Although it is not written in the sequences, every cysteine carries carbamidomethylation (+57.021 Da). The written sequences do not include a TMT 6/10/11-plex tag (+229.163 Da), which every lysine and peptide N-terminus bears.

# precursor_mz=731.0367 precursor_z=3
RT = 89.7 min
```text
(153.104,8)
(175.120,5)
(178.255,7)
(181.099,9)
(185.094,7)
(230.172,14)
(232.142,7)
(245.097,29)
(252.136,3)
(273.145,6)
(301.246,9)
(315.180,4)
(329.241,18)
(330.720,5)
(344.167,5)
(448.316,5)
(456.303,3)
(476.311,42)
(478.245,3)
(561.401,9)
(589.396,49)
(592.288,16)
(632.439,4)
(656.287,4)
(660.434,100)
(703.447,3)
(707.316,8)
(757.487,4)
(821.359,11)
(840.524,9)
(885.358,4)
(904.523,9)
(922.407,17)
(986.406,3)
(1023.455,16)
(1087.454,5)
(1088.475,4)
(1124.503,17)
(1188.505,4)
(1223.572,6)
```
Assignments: 175.120: y1 +R, 232.142: y2 +G, 656.287: y5 +NYM[+15.9949], 885.358: y7 +ND, 986.406: y8 +T, 1087.454: y9 +T, 1188.505: y10 +T, 329.241: b1 +V, 476.311: b2 +F, 589.396: b3 +I, 660.434: b4 +A, 757.487: b5 +P, 904.523: b6 +M[+15.9949], 315.180: y3-CH4SO, 478.245: y4-CH4SO, 592.288: y5-CH4SO, 707.316: y6-CH4SO, 821.359: y7-CH4SO, 922.407: y8-CH4SO, 1023.455: y9-CH4SO, 1124.503: y10-CH4SO, 1223.572: y11-CH4SO, 840.524: b6-CH4SO, 301.246: a1, 448.316: a2, 561.401: a3, 632.439: a4, 245.097: int PM[+15.9949], 344.167: int PM[+15.9949]V, 230.172: intact tag
Suggested sequence: VFIAPM[+15.9949]VTTTNDNYM[+15.9949]GR
Estimated confidence: 0.99
Could also be: none
Molecular formula: C92[13C]4H152N23[15N]O30S2 | Backbone bonds with an ion: 13 of 16 | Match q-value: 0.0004 | Protein match: UDP-3-O-(3-hydroxymyristoyl)-like protein (Dhaf_4502, B8FWK5) | Position in protein: 233-249 | Taxon: Desulfitobacterium hafniense | Observed mass: 2190.088 Da

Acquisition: The sample comes from Desulfitobacterium hafniense DCB-2. Sample conditions: strain: DCB-2; material: cells; extract: OFF-Gel peptide fraction; fraction: 06. enzyme=trypsin. MS2 spectra: HCD, acquired on Orbitrap Fusion Lumos.